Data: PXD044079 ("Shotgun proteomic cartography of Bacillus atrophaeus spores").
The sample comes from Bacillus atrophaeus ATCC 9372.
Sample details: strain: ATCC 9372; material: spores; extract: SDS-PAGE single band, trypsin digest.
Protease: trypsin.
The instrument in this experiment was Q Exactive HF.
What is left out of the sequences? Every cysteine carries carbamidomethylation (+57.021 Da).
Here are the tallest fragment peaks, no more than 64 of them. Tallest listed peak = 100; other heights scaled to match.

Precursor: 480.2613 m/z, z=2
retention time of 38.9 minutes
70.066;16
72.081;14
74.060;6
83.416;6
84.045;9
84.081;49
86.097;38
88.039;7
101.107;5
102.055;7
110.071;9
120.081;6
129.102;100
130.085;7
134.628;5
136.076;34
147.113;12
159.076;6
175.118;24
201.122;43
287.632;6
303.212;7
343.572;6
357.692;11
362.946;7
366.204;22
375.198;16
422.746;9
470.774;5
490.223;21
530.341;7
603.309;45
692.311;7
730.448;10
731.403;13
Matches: {"DLKIDAER": "confident, 99%"}
Modified residues: none; Chemical formula: C40H70N12O15; Calculated monoisotopic mass: 958.5084 Da; Error: -0.3 ppm; Matched intensity: 54%; Source protein: DUF421 domain-containing protein (BATR1942_04205, A0ABM5LVA9); Observed mass: 958.508 Da
Identified fragments: 175.118 = y1, 375.198 = y3, 490.223 = y4, 603.309 = y5, 731.403 = y6, 366.204 = y6²⁺, 422.746 = y7²⁺, 357.692 = y6-NH3²⁺, 88.039 = a1, 201.122 = a2, 84.045 = imm. E-H2O, 84.081 = imm. K-NH3, 86.097 = imm. L/I, 101.107 = imm. K, 102.055 = imm. E